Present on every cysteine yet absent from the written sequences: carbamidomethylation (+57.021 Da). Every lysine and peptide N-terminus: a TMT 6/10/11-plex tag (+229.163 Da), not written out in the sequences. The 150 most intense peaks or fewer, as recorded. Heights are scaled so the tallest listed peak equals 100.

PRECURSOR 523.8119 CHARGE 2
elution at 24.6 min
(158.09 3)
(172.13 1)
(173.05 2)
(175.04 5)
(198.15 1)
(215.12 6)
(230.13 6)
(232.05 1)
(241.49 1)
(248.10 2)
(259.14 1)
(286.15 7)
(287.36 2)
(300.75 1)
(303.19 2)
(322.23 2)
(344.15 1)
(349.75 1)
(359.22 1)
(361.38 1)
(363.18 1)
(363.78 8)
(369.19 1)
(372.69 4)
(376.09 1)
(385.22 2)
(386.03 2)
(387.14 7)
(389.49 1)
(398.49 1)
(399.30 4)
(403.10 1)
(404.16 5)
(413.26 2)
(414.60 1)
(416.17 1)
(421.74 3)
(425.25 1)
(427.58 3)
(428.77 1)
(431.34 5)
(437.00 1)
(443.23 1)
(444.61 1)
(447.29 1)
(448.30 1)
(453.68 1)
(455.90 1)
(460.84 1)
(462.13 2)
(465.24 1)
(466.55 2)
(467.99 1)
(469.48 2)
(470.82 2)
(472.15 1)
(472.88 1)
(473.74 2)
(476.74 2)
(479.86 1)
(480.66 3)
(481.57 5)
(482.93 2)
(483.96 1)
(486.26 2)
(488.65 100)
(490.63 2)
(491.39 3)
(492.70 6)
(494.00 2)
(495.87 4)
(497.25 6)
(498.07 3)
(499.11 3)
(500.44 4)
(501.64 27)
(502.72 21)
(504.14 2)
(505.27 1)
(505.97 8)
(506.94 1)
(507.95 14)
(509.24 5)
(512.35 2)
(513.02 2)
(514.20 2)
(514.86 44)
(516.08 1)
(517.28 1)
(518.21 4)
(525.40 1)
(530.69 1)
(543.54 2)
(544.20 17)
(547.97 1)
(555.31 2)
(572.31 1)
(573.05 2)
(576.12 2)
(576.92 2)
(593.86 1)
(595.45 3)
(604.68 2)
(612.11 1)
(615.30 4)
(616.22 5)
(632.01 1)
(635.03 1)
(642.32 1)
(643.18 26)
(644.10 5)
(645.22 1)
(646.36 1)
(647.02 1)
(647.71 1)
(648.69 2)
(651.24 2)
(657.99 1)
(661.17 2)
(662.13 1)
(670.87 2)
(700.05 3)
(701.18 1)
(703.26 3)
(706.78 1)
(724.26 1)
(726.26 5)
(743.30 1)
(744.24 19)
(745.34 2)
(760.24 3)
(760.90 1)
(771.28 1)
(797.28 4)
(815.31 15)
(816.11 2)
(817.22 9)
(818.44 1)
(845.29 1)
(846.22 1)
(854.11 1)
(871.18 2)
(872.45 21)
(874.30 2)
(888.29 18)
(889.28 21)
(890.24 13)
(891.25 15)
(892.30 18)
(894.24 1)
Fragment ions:
m/z 175.04: y1
m/z 303.19: y3
m/z 404.16: y4
m/z 616.22: y6
m/z 703.26: y7
m/z 760.24: y8
m/z 544.20: b4
m/z 643.18: b5
m/z 744.24: b6
m/z 815.31: b7
m/z 872.45: b8
m/z 387.14: y4-NH3
m/z 726.26: b6-H2O
m/z 797.28: b7-H2O
m/z 514.86: precursor-H2O 2+
m/z 644.10: b5 iso1
m/z 745.34: b6 iso1
m/z 816.11: b7 iso1
Top hit: GGSLVTAGR
ID confidence: 0.99
Theoretical neutral mass: 1045.6083 Da | Precursor mass error: +0.9 ppm | Matched intensity: 28% | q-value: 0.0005

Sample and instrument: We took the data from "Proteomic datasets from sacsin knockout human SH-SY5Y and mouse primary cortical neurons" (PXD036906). The sample is from Mus musculus. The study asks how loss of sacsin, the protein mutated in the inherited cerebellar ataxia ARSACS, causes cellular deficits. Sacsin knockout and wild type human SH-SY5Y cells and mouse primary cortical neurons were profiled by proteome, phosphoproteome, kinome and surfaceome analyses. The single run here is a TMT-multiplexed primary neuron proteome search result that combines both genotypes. Proteins were digested with trypsin. Which fragmentation method? CID. Expect fragment mass errors of up to 0.5 m/z.